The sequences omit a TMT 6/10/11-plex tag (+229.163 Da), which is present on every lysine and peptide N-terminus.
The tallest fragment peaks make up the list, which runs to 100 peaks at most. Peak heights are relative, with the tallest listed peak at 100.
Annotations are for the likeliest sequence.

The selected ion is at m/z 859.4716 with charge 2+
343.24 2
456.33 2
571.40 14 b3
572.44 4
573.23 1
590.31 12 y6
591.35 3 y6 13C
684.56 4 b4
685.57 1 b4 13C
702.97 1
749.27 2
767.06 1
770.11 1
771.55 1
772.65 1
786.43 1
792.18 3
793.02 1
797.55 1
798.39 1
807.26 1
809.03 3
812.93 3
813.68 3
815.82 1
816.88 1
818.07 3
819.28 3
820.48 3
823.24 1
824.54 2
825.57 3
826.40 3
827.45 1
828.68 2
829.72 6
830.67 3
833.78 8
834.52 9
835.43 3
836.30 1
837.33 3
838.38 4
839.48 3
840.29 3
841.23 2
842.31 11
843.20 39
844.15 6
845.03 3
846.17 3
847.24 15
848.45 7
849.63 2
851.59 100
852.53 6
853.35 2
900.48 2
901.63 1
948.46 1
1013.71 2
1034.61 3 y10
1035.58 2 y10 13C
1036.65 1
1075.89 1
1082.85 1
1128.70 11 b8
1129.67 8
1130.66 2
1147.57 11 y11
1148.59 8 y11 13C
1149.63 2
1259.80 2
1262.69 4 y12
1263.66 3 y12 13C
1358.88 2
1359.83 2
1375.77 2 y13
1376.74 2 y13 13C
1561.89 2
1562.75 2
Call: LLDISELDMVGAGR
Estimated confidence: confident
Mods: only the fixed ones | Molecular formula: C71[13C]4H129N18[15N]O24S | Bond coverage: 5 of 13 | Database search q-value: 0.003 | Source protein: Negative elongation factor A (NELFA, Q9H3P2) | Taxon: Homo sapiens | Measured neutral mass: 1716.929 Da | Order taken from the database: S5-D8, M9-R14

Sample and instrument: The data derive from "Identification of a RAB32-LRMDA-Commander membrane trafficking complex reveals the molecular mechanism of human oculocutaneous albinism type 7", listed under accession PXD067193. The sample was obtained from Homo sapiens. The sample: material: GFP-trap pulldown from cultured cells; treatment: GFP-trap pull-down; method: TMT 10plex, high-pH fractionated, SPS-MS3, Proteome Discoverer result file. The proteins had been digested by trypsin. Method used for fragmentation: CID. The fragment scans are low resolution (about ±0.5 m/z).